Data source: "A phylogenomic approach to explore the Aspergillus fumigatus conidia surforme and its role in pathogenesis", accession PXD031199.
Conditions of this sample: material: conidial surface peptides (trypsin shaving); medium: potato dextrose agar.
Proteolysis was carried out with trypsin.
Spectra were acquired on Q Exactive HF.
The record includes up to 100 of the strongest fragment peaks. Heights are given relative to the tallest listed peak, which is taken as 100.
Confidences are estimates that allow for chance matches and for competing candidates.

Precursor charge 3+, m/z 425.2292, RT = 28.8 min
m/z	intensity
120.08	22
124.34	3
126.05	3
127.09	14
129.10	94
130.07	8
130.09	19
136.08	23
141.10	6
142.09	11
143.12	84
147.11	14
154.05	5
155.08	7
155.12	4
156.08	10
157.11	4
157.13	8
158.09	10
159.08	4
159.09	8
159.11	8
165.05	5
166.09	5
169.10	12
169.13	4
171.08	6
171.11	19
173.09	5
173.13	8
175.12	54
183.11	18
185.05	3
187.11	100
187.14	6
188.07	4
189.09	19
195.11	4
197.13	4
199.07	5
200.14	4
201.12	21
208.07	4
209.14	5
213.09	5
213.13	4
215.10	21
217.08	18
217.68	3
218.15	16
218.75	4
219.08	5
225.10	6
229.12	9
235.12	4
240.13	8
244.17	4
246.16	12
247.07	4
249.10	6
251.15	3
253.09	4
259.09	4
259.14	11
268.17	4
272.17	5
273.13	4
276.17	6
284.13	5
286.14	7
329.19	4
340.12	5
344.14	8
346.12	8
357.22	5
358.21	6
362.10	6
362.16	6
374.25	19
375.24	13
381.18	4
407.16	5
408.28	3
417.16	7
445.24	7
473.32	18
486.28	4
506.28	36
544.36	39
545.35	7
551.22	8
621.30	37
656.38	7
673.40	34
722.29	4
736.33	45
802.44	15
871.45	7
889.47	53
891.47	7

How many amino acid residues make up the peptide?
It has 12 residues.

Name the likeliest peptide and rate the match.
AVDVSEEAVKAR, probability 99%

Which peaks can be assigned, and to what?
a2+ 143.12
y1-H2O+ 157.11
y1-NH3+ 158.09
b2+ 171.11
y1+ 175.12
y2+ 246.16
b3+ 286.14
SEE internal 346.12
y3-NH3+ 357.22
y3+ 374.25
SEEA internal 417.16
y8++ 445.24
y4+ 473.32
y5+ 544.36
y6+ 673.40
y7+ 802.44
y8-H2O+ 871.45
y8+ 889.47

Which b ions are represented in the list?
b2 and b3.

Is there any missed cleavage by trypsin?
1, C-terminal to K10.